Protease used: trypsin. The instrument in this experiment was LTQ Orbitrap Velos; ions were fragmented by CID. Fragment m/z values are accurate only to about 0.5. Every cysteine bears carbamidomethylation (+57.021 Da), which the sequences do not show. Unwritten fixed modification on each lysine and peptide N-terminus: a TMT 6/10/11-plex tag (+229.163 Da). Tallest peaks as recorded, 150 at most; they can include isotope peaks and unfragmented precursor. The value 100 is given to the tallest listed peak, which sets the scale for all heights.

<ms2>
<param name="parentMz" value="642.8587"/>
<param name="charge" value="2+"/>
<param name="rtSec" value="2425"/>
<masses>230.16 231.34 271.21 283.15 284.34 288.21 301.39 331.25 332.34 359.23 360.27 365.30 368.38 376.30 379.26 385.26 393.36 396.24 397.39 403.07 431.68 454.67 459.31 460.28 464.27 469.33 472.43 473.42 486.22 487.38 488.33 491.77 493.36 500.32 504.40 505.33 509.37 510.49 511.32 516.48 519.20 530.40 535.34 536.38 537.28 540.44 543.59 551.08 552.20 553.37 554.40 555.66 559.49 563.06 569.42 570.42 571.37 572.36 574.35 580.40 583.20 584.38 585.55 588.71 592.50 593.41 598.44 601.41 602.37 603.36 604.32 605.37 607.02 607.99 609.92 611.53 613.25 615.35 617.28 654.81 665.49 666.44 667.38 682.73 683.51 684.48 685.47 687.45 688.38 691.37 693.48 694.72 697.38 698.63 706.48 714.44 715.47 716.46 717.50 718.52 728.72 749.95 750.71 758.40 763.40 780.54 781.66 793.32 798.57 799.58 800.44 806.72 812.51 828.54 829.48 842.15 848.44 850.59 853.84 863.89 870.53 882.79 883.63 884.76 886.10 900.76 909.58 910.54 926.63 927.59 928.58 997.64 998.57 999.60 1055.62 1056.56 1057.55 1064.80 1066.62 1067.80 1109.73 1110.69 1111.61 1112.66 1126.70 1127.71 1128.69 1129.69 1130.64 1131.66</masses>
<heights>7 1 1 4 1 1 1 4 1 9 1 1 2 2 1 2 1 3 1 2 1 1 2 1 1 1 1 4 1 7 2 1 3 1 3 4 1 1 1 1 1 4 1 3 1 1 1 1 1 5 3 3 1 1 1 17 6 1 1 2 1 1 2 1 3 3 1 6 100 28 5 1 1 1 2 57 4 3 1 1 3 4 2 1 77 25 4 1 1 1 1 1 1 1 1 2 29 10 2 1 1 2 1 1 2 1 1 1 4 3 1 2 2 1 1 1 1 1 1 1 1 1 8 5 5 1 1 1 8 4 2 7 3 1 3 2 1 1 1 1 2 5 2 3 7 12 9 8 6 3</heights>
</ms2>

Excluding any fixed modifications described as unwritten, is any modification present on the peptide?
No modifications to list.

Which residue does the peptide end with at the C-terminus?
Arginine, written R.

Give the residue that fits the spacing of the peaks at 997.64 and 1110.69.
A difference of 113.05 is observed; it matches leucine or isoleucine (L/I), residue mass 113.08.

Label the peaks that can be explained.
473.42: y4, 570.42: y5, 683.51: y6, 798.57: y7, 926.63: y8, 359.23: b1, 487.38: b2, 602.37: b3, 715.47: b4, 883.63: b6, 997.64: b7, 1110.69: b8, 553.37: y5-17, 665.49: y6-18, 666.44: y6-17, 331.25: a1, 360.27: b1+i, 488.33: b2+i, 571.37: y5+i, 603.36: b3+i, 667.38: y6-17+i, 684.48: y6+i, 716.46: b4+i, 884.76: b6+i, 927.59: y8+i, 998.57: b7+i, 1111.61: b8+i

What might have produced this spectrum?
1) EQDIPANLR, probability 99%

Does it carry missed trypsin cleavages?
There are none.

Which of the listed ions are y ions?
y4, y5, y6, y7 and y8.